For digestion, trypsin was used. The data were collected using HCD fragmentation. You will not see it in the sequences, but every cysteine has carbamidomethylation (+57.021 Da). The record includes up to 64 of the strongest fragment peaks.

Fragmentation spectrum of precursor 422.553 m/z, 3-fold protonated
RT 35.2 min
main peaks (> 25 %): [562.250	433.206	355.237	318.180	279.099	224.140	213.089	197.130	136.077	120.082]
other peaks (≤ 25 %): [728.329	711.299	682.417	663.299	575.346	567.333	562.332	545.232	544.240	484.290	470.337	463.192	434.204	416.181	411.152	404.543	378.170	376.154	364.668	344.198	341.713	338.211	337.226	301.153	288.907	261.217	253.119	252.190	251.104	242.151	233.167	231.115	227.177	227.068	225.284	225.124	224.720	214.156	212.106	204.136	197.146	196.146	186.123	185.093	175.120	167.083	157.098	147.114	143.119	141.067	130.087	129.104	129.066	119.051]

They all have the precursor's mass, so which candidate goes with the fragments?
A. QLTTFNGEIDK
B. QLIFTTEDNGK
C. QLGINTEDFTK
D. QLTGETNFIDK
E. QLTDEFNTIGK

Choice B (QLIFTTEDNGK). Matched b and y ions by option: 2 for A, 8 for B, 2 for C, 2 for D and 3 for E.

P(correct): 99%
Fragment assignments:
- imm. F, 120.082
- y1-H2O, 129.104
- y1-NH3, 130.087
- y1, 147.114
- y2-H2O, 186.123
- y2, 204.136
- a2, 214.156
- b2-H2O, 224.140
- b2-NH3, 225.124
- int LI, 227.177
- b2, 242.151
- y3-NH3, 301.153
- y3, 318.180
- b3-H2O, 337.226
- b3-NH3, 338.211
- b3, 355.237
- y4-NH3, 416.181
- y4, 433.206
- b4-H2O, 484.290
- y5-H2O, 544.240
- y5-NH3, 545.232
- y5, 562.250
- y6, 663.299